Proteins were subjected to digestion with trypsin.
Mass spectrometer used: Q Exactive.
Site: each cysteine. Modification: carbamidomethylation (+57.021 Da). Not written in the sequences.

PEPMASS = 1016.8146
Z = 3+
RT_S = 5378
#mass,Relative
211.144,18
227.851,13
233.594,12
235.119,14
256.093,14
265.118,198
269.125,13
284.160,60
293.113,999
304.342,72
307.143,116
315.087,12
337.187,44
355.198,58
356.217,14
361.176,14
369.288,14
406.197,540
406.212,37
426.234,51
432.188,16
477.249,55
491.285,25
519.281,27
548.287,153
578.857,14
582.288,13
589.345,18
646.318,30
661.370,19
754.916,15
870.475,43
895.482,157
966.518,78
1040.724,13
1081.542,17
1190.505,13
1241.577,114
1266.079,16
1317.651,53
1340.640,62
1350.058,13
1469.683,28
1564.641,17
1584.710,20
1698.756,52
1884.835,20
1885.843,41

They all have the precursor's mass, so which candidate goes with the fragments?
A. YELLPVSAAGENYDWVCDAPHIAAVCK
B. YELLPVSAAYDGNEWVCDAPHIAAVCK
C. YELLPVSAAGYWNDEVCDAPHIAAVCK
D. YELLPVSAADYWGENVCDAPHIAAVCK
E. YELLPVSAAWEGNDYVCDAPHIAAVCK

Selected: C, YELLPVSAAGYWNDEVCDAPHIAAVCK. Matches among the b and y ions: 13 for A, 13 for B, 17 for C, 13 for D and 13 for E.

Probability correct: 99%
Marked peaks: 211.144 is int LP, 235.119 is int PH, 265.118 is a2, 284.160 is int PVS, 293.113 is b2, 307.143 is y2, 355.198 is int PVSA, 356.217 is int ELL, 406.197 is b3, 406.212 is y3, 426.234 is int PVSAA, 477.249 is y4, 491.285 is a4, 519.281 is b4, 548.287 is y5, 589.345 is int PHIAAV, 661.370 is y6, 895.482 is y8, 966.518 is y9, 1081.542 is y10, 1241.577 is y11, 1340.640 is y12, 1469.683 is y13, 1584.710 is y14, 1698.756 is y15, 1884.835 is y16, 1885.843 is y16+i